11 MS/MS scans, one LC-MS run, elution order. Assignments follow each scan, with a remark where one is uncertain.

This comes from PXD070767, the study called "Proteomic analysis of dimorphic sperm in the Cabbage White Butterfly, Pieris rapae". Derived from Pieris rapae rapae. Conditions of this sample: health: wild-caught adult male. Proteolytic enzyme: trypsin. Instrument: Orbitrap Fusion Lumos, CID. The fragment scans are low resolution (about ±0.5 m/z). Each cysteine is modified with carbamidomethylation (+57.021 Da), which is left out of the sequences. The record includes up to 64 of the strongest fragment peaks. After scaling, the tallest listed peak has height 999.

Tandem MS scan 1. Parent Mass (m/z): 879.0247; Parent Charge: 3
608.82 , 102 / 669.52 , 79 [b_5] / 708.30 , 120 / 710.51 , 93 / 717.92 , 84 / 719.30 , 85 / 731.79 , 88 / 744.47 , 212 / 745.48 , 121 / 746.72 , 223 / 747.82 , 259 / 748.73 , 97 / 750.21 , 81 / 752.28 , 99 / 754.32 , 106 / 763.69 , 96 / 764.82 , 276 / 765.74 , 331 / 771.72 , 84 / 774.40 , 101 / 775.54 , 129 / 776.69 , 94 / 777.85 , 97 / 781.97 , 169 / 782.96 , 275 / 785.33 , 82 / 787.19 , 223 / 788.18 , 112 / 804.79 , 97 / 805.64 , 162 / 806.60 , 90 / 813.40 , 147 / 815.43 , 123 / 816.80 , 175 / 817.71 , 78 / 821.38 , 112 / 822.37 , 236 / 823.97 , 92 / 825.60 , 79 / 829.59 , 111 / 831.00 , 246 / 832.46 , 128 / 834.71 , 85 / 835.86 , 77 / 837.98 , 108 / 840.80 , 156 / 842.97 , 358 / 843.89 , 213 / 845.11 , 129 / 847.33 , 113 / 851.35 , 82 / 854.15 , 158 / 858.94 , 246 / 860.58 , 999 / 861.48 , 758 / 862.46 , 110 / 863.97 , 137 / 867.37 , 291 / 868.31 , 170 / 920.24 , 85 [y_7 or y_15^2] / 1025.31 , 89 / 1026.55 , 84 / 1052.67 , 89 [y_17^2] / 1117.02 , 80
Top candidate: FQQQHQIDDDDDDDDDLQHHR
Certainty: good
Other possibilities: none found
Mods: none
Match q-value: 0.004
Precursor neutral mass: 2634.052 Da

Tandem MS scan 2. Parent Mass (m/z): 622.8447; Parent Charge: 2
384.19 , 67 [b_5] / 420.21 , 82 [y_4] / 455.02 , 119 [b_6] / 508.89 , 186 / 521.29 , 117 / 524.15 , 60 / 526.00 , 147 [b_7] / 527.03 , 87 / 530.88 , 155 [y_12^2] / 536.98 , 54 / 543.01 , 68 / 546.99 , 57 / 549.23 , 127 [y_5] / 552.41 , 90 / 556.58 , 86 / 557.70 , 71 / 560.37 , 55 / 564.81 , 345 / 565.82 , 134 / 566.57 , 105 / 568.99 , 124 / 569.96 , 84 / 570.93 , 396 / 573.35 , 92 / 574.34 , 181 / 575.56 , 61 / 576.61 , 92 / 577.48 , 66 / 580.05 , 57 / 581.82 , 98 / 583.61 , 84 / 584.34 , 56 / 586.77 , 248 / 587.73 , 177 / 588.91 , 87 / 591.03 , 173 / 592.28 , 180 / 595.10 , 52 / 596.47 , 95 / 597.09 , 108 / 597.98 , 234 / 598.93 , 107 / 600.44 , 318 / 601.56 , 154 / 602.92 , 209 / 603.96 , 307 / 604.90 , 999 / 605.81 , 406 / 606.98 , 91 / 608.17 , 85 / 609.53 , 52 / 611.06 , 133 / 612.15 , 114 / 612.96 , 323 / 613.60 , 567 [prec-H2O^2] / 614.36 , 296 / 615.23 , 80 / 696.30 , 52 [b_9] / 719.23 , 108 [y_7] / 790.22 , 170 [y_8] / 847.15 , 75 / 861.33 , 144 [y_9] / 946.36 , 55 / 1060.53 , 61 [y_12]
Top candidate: LAAGAAAVAETTAK
Certainty: firm
Other possibilities: none found
Mods: none
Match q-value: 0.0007
Precursor neutral mass: 1243.675 Da

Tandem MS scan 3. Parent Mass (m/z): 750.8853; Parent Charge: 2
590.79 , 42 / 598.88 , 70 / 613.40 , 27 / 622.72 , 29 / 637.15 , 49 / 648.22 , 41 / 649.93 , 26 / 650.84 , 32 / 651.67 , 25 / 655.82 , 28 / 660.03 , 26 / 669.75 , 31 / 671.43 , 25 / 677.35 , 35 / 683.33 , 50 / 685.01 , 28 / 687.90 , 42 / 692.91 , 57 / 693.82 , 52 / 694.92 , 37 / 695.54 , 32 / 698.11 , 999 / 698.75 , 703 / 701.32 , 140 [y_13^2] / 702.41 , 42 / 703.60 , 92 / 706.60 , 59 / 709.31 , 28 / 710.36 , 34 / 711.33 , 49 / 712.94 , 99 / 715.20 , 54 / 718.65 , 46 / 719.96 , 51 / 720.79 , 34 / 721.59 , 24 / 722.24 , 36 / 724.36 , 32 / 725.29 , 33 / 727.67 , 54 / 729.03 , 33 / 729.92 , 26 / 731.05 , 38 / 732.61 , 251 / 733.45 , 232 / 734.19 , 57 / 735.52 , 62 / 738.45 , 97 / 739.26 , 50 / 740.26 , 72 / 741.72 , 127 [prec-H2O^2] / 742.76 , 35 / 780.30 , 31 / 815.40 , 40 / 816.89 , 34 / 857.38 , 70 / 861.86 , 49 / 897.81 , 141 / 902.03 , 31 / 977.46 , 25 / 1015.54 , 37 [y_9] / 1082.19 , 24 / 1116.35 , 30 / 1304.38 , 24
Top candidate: VPSTTLNQDEAVAR
Certainty: good
Other possibilities: none found
Mods: none
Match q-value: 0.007
Precursor neutral mass: 1499.756 Da

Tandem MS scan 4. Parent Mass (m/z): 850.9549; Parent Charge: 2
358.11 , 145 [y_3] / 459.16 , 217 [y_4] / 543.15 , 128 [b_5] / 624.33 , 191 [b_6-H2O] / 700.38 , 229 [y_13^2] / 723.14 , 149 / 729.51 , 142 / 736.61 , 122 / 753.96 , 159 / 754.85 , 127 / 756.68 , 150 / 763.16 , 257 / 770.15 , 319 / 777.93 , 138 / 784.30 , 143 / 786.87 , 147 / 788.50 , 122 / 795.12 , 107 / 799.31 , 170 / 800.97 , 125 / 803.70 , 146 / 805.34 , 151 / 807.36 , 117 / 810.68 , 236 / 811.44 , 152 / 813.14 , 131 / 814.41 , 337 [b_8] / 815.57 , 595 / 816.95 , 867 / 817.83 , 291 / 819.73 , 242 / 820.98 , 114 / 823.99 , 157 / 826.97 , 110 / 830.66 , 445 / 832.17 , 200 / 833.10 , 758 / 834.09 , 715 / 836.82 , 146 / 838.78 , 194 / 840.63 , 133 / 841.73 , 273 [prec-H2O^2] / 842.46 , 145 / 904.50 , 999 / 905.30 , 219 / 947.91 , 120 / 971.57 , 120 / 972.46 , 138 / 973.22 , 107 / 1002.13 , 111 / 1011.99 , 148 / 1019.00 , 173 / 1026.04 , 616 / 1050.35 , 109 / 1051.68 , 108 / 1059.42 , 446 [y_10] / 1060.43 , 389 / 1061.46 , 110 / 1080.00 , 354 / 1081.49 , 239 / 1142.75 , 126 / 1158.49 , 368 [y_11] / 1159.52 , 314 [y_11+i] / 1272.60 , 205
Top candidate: TSIQIVGDDLTVTNPK
Certainty: good
Other possibilities: none found
Mods: none
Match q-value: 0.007
Precursor neutral mass: 1699.895 Da

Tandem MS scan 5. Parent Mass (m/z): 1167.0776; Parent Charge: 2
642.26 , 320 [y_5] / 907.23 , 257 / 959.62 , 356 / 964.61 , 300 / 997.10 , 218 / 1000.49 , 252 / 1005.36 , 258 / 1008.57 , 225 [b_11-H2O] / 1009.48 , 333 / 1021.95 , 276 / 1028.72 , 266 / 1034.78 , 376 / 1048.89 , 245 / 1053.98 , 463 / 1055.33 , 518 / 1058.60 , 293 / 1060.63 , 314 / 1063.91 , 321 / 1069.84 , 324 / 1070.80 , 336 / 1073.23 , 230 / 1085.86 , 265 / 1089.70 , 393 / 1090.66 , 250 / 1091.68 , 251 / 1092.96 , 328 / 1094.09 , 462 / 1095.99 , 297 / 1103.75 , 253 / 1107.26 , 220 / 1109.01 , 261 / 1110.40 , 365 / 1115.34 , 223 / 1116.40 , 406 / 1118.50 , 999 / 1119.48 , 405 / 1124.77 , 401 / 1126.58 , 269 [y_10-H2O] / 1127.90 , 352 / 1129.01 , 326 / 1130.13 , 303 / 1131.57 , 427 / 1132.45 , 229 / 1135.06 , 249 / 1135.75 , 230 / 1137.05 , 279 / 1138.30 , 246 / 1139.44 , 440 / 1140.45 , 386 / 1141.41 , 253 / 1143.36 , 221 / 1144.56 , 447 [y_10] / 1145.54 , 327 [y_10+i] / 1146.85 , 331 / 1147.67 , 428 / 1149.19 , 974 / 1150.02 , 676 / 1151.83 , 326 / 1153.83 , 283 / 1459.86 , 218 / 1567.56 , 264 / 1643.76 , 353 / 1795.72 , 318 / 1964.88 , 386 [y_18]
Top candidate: TPAVGIDLGTTYSCVGVFQYGK
Certainty: tentative
Other possibilities: none found
Precursor neutral mass: 2332.141 Da

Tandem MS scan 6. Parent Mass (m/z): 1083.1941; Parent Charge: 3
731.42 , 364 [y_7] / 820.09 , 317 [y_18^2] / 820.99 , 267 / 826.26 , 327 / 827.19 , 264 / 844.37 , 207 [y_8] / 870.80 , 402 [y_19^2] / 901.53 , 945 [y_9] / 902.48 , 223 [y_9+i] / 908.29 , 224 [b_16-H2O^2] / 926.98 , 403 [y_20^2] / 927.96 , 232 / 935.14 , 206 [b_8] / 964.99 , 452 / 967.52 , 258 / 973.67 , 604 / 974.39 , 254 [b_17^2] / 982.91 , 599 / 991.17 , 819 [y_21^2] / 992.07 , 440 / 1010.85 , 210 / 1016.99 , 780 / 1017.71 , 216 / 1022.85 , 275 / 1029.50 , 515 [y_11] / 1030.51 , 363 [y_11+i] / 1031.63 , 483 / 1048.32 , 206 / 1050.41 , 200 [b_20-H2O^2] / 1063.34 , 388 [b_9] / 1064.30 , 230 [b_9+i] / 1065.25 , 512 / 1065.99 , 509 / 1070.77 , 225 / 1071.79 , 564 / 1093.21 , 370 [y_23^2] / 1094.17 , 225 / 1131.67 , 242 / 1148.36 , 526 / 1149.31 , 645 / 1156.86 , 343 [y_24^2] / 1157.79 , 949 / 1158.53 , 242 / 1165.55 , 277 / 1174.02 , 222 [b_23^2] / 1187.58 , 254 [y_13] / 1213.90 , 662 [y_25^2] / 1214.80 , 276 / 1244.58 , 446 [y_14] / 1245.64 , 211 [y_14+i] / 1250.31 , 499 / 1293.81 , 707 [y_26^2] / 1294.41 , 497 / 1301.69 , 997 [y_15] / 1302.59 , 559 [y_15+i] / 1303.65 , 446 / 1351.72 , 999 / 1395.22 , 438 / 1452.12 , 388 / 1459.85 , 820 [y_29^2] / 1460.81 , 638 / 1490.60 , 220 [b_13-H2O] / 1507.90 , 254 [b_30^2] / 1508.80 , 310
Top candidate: EAEGCDCLQGFQLTHSLGGGTGAGLGTLLISK
Certainty: firm
Other possibilities: none found
Mods: only the fixed ones
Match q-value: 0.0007
Precursor neutral mass: 3246.560 Da

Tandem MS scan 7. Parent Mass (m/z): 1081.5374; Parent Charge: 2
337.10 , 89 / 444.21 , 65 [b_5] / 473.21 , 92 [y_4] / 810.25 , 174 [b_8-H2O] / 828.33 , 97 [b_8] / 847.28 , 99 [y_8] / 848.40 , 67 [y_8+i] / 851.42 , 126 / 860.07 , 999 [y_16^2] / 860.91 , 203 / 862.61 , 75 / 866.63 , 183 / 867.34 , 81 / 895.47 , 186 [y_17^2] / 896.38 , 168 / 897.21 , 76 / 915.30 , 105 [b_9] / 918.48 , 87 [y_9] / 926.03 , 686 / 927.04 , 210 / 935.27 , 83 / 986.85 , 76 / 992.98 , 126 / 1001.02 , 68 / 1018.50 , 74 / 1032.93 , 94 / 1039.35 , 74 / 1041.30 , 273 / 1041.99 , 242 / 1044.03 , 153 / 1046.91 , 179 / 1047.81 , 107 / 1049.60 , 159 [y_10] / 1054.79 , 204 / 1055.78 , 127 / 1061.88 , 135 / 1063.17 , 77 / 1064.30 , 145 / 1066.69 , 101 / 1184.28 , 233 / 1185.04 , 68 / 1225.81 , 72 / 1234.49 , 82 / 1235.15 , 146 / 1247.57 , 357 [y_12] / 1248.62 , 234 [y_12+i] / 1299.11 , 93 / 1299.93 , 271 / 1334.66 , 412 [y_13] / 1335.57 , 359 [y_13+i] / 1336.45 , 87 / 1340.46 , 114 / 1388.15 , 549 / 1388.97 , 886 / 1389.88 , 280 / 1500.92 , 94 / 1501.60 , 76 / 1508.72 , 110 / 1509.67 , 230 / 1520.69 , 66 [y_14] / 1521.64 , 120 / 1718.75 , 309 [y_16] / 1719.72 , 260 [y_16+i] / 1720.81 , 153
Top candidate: GSDIAPTWSPTMAGGLFAINR
Certainty: good
Other possibilities: none found
Mods: none
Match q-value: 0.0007
Precursor neutral mass: 2161.060 Da

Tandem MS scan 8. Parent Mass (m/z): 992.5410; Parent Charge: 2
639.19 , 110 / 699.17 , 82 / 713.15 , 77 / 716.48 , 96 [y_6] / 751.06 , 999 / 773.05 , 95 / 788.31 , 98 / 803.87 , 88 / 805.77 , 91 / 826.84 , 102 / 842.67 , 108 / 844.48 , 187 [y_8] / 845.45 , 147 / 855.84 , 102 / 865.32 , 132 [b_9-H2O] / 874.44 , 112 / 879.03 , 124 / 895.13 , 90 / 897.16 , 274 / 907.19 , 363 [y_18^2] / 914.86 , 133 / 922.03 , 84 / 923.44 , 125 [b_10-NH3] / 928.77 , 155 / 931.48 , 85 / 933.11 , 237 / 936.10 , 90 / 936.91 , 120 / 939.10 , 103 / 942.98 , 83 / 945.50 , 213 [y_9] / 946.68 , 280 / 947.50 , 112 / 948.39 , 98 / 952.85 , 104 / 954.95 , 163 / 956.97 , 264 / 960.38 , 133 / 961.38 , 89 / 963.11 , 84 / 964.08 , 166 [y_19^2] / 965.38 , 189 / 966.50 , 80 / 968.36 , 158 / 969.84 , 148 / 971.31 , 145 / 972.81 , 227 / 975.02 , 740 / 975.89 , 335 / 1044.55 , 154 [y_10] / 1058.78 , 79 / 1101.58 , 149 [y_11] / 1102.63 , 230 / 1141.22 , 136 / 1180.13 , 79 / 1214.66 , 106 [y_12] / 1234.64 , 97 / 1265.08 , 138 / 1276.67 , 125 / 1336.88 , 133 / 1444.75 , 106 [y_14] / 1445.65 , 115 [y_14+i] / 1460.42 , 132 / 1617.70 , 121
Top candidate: GNPVTADDLGVTGALMVLLK
Certainty: good
Other possibilities: none found
Mods: none
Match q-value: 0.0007
Precursor neutral mass: 1983.067 Da

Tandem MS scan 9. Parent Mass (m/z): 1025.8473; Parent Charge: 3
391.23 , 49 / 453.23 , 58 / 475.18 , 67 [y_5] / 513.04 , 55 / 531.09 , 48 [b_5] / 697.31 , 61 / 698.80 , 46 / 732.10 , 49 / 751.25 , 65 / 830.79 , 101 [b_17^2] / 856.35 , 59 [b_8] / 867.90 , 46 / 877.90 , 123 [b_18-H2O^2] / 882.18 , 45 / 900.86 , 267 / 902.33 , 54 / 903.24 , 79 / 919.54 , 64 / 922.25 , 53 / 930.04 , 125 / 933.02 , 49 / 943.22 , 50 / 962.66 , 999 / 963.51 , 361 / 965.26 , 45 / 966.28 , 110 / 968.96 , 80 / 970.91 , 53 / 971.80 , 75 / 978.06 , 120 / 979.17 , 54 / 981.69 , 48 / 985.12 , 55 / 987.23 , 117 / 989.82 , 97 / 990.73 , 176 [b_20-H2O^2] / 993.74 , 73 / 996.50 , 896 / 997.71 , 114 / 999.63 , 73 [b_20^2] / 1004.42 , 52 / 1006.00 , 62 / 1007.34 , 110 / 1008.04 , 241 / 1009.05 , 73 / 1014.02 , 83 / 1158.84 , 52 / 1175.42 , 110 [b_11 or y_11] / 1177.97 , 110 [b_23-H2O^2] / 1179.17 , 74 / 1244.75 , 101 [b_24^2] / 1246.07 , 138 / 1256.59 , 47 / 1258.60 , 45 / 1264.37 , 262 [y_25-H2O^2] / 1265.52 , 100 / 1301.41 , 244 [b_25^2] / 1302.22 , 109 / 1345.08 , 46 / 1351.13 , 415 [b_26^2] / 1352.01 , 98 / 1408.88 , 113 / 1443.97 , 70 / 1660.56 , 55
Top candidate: ELGACPDIDGFLVGGASLKPEFVDIVNATA
Certainty: tentative
Other possibilities: none found
Precursor neutral mass: 3074.520 Da

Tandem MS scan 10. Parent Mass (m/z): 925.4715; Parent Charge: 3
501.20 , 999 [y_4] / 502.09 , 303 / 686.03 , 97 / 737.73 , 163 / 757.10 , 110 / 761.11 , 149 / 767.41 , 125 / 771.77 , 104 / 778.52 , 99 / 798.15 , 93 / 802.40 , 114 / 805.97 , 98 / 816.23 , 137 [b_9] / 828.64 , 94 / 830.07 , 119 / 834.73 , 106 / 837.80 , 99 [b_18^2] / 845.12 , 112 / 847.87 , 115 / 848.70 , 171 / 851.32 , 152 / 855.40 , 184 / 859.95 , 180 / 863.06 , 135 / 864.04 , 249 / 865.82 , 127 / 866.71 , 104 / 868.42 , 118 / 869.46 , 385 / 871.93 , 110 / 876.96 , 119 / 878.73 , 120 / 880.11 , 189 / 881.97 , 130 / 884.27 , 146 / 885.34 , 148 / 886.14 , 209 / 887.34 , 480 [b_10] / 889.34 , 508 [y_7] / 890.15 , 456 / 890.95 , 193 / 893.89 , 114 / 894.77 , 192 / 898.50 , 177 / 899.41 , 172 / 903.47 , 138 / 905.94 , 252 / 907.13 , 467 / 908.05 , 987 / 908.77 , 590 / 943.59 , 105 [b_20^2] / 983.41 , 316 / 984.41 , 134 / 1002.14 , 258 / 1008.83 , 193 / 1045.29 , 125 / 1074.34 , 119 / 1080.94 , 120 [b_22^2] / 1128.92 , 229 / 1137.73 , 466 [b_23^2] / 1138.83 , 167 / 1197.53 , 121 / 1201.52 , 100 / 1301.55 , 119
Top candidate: TALTDASGVASLLTTAEAVICDIPQEK
Certainty: good
Other possibilities: none found
Mods: only the fixed ones
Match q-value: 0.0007
Precursor neutral mass: 2773.393 Da

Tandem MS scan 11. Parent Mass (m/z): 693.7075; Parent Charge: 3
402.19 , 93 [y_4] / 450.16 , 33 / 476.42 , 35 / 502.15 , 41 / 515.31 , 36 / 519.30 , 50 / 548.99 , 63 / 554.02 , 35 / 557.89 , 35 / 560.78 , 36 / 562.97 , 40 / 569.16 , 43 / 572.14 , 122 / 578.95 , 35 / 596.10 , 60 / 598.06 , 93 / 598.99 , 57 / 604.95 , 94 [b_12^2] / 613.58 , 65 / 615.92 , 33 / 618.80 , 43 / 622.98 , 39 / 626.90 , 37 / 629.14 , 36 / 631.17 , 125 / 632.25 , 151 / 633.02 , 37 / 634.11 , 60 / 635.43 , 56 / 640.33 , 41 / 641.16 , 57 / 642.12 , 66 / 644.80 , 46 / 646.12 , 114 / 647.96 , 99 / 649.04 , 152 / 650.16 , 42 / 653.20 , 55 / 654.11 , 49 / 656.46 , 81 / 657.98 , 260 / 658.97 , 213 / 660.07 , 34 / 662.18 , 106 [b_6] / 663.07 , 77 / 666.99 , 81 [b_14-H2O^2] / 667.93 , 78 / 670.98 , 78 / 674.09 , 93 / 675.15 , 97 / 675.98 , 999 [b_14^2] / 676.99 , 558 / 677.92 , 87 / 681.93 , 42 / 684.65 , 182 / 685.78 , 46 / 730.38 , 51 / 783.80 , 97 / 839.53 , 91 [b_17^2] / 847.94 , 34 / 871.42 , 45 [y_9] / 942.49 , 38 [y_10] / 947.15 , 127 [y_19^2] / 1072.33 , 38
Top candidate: SVVTQFVSSMAAAADVLALAK
Certainty: good
Other possibilities: none found
Mods: none
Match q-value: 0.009
Precursor neutral mass: 2078.101 Da